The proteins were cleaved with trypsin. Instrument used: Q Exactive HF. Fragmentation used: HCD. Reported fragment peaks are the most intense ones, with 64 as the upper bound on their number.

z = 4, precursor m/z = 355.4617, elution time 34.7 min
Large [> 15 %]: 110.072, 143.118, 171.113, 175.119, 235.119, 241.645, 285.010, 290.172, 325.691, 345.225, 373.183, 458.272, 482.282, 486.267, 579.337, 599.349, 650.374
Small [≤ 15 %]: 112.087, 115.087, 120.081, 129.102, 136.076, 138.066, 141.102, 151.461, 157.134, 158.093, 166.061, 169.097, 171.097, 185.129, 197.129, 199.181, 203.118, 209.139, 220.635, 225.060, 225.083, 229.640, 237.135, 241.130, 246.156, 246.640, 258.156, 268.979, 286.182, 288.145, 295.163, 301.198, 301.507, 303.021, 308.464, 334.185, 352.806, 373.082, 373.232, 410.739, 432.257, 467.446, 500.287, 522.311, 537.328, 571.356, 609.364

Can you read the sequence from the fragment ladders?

The precursor at m/z 355.4617 with charge 4+ has a neutral mass of 1417.818 Da.

y ions: C-terminus first, starting mass water plus a proton (19.018):
y1 175.119: +156.101 = R
y2 246.156: +71.037 = A
y3 345.225: +99.069 = V
y4 482.282: +137.057 = H
y5 579.337: +97.055 = P
y6 650.374: +71.037 = A
The whole peptide (MH+) lies 768.45 above the last y ion, matching residues not identified by this step

Reading the b ions from the N-terminus, with a proton (1.007) as the start:
b2 258.156: +257.149 = tentatively E + K, or R + T, order unknown
b3 373.183: +115.027 = D
b4 486.267: +113.084 = L/I
b5 599.349: +113.082 = L/I

Across the two ladders, b 599.349 to the complement of y 650.374: 170.11 = tentatively A + V, or G + L/I, order unknown

What the steps support is <257.149>DLL<170.11>APHVAR; they leave the rest open. Each L may be isoleucine.

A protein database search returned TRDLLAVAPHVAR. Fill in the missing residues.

257.149: TR, 257.149 by calculation
170.11: AV, 170.106 by calculation
Total: 1417.815 Da calculated, 1417.818 Da from the precursor.

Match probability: 99%
Fragment assignments: {"b3": 373.183, "b4": 486.267, "y5(2+)": 290.172, "int AV-CO": 143.118, "y4(2+)": 241.645, "int AV": 171.113, "y5": 579.337, "y3": 345.225, "y4": 482.282, "a4": 458.272, "y6": 650.374, "y1": 175.119, "int PH": 235.119, "y6(2+)": 325.691, "immonium H": 110.072, "b5": 599.349, "int AP-CO": 141.102, "b2-NH3": 241.130, "a5": 571.356, "y2": 246.156, "int LA": 185.129, "b2": 258.156, "int LA-CO": 157.134, "y1-NH3": 158.093, "int AP": 169.097, "int HV": 237.135, "int HV-CO": 209.139, "y8(2+)": 410.739, "int PHV": 334.185, "immonium R-NH3": 112.087}